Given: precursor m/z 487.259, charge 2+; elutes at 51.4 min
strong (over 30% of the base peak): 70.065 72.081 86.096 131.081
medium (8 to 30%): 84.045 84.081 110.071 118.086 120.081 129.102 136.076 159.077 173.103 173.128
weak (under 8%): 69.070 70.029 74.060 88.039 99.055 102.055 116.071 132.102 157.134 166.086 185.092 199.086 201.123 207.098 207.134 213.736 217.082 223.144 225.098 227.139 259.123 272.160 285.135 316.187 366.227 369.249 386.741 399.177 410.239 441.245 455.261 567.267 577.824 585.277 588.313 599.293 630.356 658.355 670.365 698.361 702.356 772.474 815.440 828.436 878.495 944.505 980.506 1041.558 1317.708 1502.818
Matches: {"SAINFHSVV": "99%"}
PTMs: none
Elemental formula: C44H68N12O13
Calculated mass: 972.5029 Da
Matched intensity: 49%
Bonds covered: 5 of 8
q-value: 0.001
From protein: Protein TASOR (TASOR, Q9UK61)
Position in protein: 546-554
Precursor neutral mass: 972.503 Da
Explained peaks: imm V (72.08), imm L/I (86.10), imm H (110.07), y1 (118.09), imm F (120.08), a2 (131.08), b2 (159.08), internal-HS (225.10), b3 (272.16), internal-FH (285.14), internal-NFH (399.18), y4 (441.25), y5 (588.31), y6 (702.36), y7 (815.44)

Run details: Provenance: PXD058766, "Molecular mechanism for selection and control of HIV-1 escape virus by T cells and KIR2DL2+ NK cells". Species in the dataset: Homo sapiens and Human immunodeficiency virus 1. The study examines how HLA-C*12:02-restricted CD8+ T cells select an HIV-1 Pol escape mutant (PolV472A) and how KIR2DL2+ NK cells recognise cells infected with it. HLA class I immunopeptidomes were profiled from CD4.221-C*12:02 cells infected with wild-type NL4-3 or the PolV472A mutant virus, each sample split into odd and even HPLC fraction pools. Sample details: strain: CD4.221-C*12:02; material: B lymphoblastoid cells; treatment: HIV-1 NL4-3 PolV472A infection; genotype: virus Pol V472A mutant; time: 3 days post infection; extract: HLA class I peptides (W6/32 immunoprecipitation); fraction: even fraction pool. No enzymatic digestion preceded the measurement of these peptides. The peptides were measured on Q Exactive HF.